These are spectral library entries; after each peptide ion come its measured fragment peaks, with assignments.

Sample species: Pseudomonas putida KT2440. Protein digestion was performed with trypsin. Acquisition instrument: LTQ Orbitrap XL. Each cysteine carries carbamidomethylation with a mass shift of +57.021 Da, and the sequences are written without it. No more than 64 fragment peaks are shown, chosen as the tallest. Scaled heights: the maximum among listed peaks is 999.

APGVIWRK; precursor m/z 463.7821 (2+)
BEGIN PEAKS
428.263  999 [y7^2]
70.066  486 [P immonium]
758.468  408 [y6]
141.102  334 [a2]
602.374  281 [y4]
86.097  175 [L/I immonium]
169.097  168 [b2]
136.076  159
129.102  124 [y1-H2O]
155.081  113 [int. PG]
84.081  108 [K-NH3 immonium]
297.191  105 [a4]
226.118  89 [b3]
489.293  86 [y3]
72.081  72 [V immonium]
254.148  70 [int. PGV]
364.216  38
325.186  36 [b4]
701.440  18 [y5]
END PEAKS
How sure: 0.99

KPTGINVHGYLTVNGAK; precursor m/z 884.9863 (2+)
BEGIN PEAKS
876.477  999 [precursor-NH3^2]
875.984  611 [precursor-H2O^2]
820.939  459 [y16^2]
1059.557  456 [y10]
210.024  446
389.213  407 [y4]
1238.715  379
811.928  370 [b16^2]
922.502  359 [y9]
1272.661  328 [y12]
497.306  286 [b5]
226.154  169 [b2]
275.172  160 [y3]
914.541  154
1060.543  149
710.418  140 [b7]
1120.577  140
847.481  65 [b8]
129.102  65 [y1-H2O]
589.324  65 [y6]
END PEAKS
How sure: 0.85

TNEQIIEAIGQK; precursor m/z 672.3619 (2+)
BEGIN PEAKS
758.438  999 [y7]
216.098  813 [b2]
207.992  695
871.521  665 [y8]
332.193  528 [y3]
645.357  523 [y6]
345.139  459 [b3]
1128.630  270 [y10]
999.586  254 [y9]
516.315  240 [y5]
473.196  180 [b4]
166.965  173
328.112  161 [b3-NH3]
456.171  140 [b4-NH3]
445.275  109 [y4]
129.066  102
176.020  92
120.081  86
160.042  80
129.102  45 [y1-H2O]
258.107  43 [int. EQ]
110.071  42
199.071  40 [b2-NH3]
147.113  40 [y1]
979.582  40
END PEAKS
How sure: 0.99

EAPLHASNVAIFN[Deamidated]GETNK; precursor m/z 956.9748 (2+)
BEGIN PEAKS
548.270  999 [y5]
856.934  904 [y16^2]
947.966  888 [precursor-H2O^2]
1365.661  804 [b13]
1294.629  582 [y12]
751.861  490 [y14^2]
810.355  466 [y7]
1224.571  241
994.483  188 [y9]
663.290  175 [y6]
362.203  175 [y3]
210.024  157
209.104  154 [int. HA]
619.323  145 [b6]
1502.708  76 [y14]
194.030  75
261.154  69 [y2]
END PEAKS
How sure: 0.98